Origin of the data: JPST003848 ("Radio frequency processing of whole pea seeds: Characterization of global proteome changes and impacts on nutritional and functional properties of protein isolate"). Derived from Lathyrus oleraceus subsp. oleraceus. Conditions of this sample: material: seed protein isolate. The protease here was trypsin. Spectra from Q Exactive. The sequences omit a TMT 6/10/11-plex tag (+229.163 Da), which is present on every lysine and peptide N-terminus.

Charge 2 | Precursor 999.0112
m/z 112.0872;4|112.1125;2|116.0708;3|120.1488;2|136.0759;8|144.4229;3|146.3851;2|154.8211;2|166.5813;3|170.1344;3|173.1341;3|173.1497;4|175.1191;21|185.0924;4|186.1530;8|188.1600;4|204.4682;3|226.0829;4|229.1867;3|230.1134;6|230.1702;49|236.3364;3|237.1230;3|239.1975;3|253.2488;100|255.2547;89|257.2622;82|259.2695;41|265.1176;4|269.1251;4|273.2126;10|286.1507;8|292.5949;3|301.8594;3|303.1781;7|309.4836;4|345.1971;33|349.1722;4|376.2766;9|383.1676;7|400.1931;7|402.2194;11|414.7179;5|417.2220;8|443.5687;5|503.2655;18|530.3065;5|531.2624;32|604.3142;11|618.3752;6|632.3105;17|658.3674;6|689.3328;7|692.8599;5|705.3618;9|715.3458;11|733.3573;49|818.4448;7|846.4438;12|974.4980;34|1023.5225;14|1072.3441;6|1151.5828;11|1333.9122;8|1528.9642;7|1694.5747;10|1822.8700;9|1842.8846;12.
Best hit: DGETTLQYTTQINQR
How sure: 99%
Formula: C81[13C]4H138N23[15N]O31; Calculated mass: 1996.0064 Da; Matched intensity: 44%; Bond coverage: 12 of 14; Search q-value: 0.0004; Protein: GLC7-interacting protein 2 (KIW84_061702, A0A9D4W6E2); Residues: 39-53; Stretches of unproven order: Y8-T10
Peaks accounted for: [(112.09, "Imm-R-NH3"), (136.08, "Imm-Y"), (175.12, "y1"), (230.17, "intact tag"), (286.15, "y2-NH3"), (303.18, "y2"), (345.20, "b1"), (400.19, "y3-NH3"), (402.22, "b2"), (417.22, "y3"), (503.27, "a3"), (530.31, "y4"), (531.26, "b3"), (604.31, "a4"), (632.31, "b4"), (658.37, "y5"), (705.36, "a5"), (715.35, "b5-H2O"), (733.36, "b5"), (818.44, "a6"), (846.44, "b6"), (974.50, "b7"), (1023.52, "y8"), (1151.58, "y9")]